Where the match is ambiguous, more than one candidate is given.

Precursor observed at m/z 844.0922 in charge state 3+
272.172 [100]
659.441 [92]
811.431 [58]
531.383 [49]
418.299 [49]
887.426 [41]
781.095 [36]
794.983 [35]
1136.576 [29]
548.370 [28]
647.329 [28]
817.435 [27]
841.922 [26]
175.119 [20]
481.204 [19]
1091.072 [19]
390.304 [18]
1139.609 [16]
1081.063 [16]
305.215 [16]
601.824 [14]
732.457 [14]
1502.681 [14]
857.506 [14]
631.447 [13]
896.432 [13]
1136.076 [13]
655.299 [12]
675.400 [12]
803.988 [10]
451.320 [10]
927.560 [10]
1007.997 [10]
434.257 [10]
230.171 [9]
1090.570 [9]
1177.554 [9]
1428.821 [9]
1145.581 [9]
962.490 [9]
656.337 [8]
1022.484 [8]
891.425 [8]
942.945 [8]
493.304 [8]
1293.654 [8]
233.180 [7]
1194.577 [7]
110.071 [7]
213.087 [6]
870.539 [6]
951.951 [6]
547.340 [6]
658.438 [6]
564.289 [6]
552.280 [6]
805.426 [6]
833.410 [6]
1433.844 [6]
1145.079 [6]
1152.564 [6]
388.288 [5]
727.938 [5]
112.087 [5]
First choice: (+304.21)-LLQPGGGPDVGTGAPRPGC(+57.02)S(+79.97)PR [fairly confident, 90%]
Chemical formula: C98[13C]7H174N31[15N]2O35PS
Calculated mass: 2529.2484 Da
Explained intensity: 53%
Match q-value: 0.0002
From protein: Torsin-4A (TOR4A, Q9NXH8)
Fragment matches:
* 112.087 = imm R-NH3
* 175.119 = y1
* 213.087 = int(PD)
* 272.172 = y2
* 305.215 = tag ion
* 390.304 = a1
* 418.299 = b1
* 481.204 = int(PGGGPD)
* 531.383 = b2
* 631.447 = a3
* 647.329 = y13-H3PO4 2+
* 655.299 = y6-H3PO4
* 659.441 = b3
* 811.431 = parent-H3PO4 3+
* 870.539 = b6
* 887.426 = y19-H3PO4 2+
* 927.560 = b7
* 1007.997 = y21-H3PO4 2+
* 1081.063 = b20-H3PO4 2+
* 1194.577 = y12-H3PO4
* 1293.654 = y13-H3PO4

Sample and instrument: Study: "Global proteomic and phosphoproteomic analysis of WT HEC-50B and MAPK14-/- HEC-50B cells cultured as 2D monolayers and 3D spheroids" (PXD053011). Sample from Homo sapiens. The sample: strain: HEC-50B; material: cells; time: 12 days culture; extract: phosphopeptides (Fe-NTA enrichment); mixed conditions: wild type and MAPK14 knockout, 2D monolayer and 3D spheroid; fraction: 3. enzyme=trypsin. Instrument: Orbitrap Exploris 480 (fragmentation by HCD).